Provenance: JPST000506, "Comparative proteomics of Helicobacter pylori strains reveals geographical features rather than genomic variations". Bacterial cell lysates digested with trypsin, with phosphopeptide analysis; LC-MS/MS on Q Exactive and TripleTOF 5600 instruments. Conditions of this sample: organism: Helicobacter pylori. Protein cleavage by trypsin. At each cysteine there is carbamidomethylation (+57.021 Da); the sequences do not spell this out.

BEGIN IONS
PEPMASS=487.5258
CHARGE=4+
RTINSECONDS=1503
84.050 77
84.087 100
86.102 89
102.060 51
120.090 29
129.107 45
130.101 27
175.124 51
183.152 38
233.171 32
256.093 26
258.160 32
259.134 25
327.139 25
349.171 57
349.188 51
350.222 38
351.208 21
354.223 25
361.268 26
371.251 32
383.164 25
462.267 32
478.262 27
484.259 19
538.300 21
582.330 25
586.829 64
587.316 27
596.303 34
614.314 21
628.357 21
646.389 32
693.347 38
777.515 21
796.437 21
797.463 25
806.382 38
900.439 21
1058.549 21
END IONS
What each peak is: 175.124 y1; 258.160 b2-H2O; 259.134 b2-NH3; 349.188 y3; 361.268 a3; 371.251 b3-H2O; 462.267 y4; 538.300 y9(2+); 586.829 y10(2+); 628.357 b11(2+); 646.389 b6; 806.382 y7; 1058.549 y9-NH3
Sequences that fit:
#1 KFLLGSEPLRNETISSR: low, 50%
#2 KFLLGSEPLRNETLSSR: low, 50%
Neutral mass: 1946.074 Da